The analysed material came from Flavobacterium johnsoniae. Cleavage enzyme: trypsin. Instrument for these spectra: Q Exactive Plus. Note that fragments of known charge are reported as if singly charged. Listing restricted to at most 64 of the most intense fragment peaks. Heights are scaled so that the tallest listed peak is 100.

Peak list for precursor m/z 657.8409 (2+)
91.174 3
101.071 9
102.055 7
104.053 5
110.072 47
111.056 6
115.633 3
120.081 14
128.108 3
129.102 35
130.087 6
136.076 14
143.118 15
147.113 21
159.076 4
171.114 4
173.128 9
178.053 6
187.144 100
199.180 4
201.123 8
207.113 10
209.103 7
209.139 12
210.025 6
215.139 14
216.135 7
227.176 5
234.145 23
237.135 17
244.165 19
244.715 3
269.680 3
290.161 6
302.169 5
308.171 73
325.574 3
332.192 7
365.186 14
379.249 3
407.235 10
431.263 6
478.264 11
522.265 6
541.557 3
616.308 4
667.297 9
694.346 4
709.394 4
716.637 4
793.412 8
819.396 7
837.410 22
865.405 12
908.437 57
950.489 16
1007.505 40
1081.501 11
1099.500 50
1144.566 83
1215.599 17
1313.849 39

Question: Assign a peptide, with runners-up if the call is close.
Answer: VAHVDVSEIMSK
Match confidence: secure

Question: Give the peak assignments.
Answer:
102.06 → imm E
104.05 → imm M
110.07 → imm H
129.10 → y(1)-H2O
130.09 → y(1)-NH3
143.12 → a(2)
147.11 → y(1)
171.11 → b(2)
209.10 → int. AH
209.14 → int. HV-CO
216.14 → y(2)-H2O
234.15 → y(2)
237.14 → int. HV
290.16 → b(3)-H2O
302.17 → b(6)-H2O++
308.17 → b(3)
365.19 → y(3)
407.24 → b(4)
478.26 → y(4)
522.27 → b(5)
694.35 → y(6)
793.41 → y(7)
819.40 → b(8)-H2O
837.41 → b(8)
908.44 → y(8)
950.49 → b(9)
1007.51 → y(9)
1144.57 → y(10)
1215.60 → y(11)

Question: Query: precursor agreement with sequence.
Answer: The theoretical value, m/z 657.8397, yields a relative error of +1.8 ppm.